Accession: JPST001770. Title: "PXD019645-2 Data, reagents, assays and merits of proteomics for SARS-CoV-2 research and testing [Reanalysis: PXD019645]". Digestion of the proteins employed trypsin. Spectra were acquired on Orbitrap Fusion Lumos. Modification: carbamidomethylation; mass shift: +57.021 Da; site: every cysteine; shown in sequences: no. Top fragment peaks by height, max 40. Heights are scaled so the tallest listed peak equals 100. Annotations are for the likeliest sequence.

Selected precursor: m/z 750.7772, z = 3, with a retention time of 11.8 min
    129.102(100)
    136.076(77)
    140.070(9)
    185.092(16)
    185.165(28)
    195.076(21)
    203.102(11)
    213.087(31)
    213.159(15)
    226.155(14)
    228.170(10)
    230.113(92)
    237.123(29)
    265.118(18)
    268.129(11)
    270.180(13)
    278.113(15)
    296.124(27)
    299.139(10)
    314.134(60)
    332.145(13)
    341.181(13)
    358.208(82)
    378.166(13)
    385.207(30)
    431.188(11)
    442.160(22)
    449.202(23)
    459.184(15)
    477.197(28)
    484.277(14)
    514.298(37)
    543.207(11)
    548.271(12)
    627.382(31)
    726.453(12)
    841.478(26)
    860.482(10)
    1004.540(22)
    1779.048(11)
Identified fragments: 129.102 -> y1-H2O; 185.165 -> a2; 213.159 -> b2; 860.482 -> y9; 1779.048 -> y18
Best hit: VLTGTPLRPGVSIVSGNTVLAAK - 0.60 or something unlisted - 0.40